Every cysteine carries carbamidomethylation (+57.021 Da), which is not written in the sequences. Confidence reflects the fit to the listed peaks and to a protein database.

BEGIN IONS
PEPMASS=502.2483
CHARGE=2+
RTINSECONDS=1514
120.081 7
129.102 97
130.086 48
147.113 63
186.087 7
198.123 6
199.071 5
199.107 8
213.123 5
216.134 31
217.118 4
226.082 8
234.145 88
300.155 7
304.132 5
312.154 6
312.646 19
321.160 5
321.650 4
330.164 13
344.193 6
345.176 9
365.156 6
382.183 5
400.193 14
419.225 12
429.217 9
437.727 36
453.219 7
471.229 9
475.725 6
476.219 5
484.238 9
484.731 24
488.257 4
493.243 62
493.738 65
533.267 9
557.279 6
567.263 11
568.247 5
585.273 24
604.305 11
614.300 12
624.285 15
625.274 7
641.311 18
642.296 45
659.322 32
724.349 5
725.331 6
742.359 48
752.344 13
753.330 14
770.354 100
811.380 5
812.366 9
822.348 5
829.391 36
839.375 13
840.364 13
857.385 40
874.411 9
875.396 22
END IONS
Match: ENRANGQSK (confidence 0.99)
Mods: none
Molecular formula: C38H66N16O16
Theoretical neutral mass: 1002.4843 Da
Precursor error: -2.2 ppm
Cleavages seen: 7 of 8
Peptide ends: one end was not made by the enzyme
Annotation:
y1-H2O	129.102
y1-NH3	130.086
y1	147.113
int(AN)	186.087
y2-H2O	216.134
y2-NH3	217.118
b2-H2O	226.082
y2	234.145
b6-H2O 2+	312.646
b6 2+	321.650
y3-H2O	344.193
y3-NH3	345.176
b3-H2O	382.183
b3	400.193
y4	419.225
y8-NH3 2+	429.217
y8 2+	437.727
b4-H2O	453.219
b4	471.229
precursor-H2O 2+	493.243
precursor-NH3 2+	493.738
y5	533.267
a5	557.279
b5-H2O	567.263
b5-NH3	568.247
b5	585.273
y6	604.305
a6	614.300
b6-H2O	624.285
b6-NH3	625.274
b6	642.296
a7	742.359
b7-H2O	752.344
b7-NH3	753.330
b7	770.354
a8	829.391
b8-H2O	839.375
b8-NH3	840.364
b8	857.385

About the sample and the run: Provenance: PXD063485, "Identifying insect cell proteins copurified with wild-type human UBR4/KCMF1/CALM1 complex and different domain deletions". The specimen is from Trichoplusia ni. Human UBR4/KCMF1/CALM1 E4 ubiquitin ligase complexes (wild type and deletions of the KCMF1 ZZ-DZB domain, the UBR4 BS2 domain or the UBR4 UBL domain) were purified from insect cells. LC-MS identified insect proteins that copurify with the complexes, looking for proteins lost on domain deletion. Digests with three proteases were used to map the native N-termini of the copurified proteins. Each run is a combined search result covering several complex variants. Conditions of this sample: strain: High Five cells; material: purified recombinant human UBR4/KCMF1/CALM1 complex with copurified insect proteins; extract: HisTrap affinity and size-exclusion purification. Digestion was done with trypsin. Which instrument and fragmentation? Orbitrap Exploris 480 and HCD.